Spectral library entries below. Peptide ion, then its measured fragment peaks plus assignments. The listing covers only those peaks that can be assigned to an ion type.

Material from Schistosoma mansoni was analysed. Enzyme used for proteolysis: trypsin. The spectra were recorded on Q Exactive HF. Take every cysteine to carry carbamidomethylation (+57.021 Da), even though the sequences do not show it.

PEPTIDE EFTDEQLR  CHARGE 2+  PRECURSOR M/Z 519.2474
74.061/317 imm. T, 84.045/180 imm. E-H2O, 86.097/312 imm. L/I,
101.071/71 imm. Q, 102.055/145 a1, 120.081/548 imm. F,
158.092/47 y1-NH3, 175.118/316 y1, 189.087/52 int(TD-CO),
199.071/30 int(TD-H2O), 217.082/104 int(TD), 245.077/30 int(DE),
249.123/471 a2, 259.108/115 b2-H2O, 271.176/31 y2-NH3,
288.202/231 y2, 360.155/40 b3-H2O, 399.235/66 y3-NH3,
416.260/283 y3, 527.293/223 y4-H2O, 545.303/800 y4,
642.322/40 y5-H2O, 643.306/39 y5-NH3, 660.330/999 y5,
743.368/111 y6-H2O, 761.378/970 y6, 908.445/31 y7
Estimated confidence: firm

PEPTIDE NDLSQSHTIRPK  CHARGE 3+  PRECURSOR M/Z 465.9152
101.071/147 imm. Q, 110.071/287 imm. H, 129.102/260 y1-H2O,
130.086/37 y1-NH3, 147.112/51 y1, 188.103/34 int(SQ-CO),
197.103/34 int(SH-CO), 201.123/152 int(LS), 202.082/165 a2,
213.049/54 b2-NH3, 216.097/134 int(SQ), 225.098/54 int(SH),
226.154/33 y2-H2O, 230.077/307 b2, 244.165/161 y2,
400.266/155 y3, 513.351/211 y4, 518.288/63 y9-H2O 2+,
527.295/255 y9 2+, 614.398/999 y5, 733.448/61 y6-H2O,
751.455/464 y6, 838.489/807 y7, 966.539/101 y8
Estimated confidence: firm

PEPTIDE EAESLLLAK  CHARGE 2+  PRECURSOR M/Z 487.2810
84.045/277 imm. E-H2O, 84.081/203 imm. K-NH3, 86.097/999 imm. L/I,
102.055/534 a1, 129.102/287 y1-H2O, 130.086/127 y1-NH3,
147.113/359 y1, 173.092/251 a2, 183.076/336 b2-H2O,
199.071/124 int(ES-H2O), 199.180/91 int(LL-CO), 200.139/48 y2-H2O,
201.087/117 b2, 201.123/116 y2-NH3, 217.082/36 int(ES),
218.149/484 y2, 227.174/105 int(LL), 312.118/130 b3-H2O,
312.155/49 int(ESL-H2O), 313.223/99 y3-H2O, 314.206/172 y3-NH3,
330.165/33 int(ESL), 331.233/498 y3, 399.151/102 b4-H2O,
427.290/53 y4-NH3, 444.317/391 y4, 557.401/164 y5,
644.433/547 y6, 755.464/132 y7-H2O, 773.475/201 y7
Estimated confidence: firm

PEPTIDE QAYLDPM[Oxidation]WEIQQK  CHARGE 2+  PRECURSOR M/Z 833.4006
129.102/69 y1-H2O, 130.086/68 y1-NH3, 136.075/699 imm. Y,
147.112/75 y1, 172.108/158 a2, 182.092/132 b2-H2O,
200.103/136 b2, 245.095/90 int(PM[Oxidation]), 345.154/123 b3-H2O,
363.166/411 b3, 386.204/173 y3-NH3, 516.317/122 y4,
831.437/160 y6, 1011.526/999 y8-CH4SO, 1075.516/757 y8
Estimated confidence: firm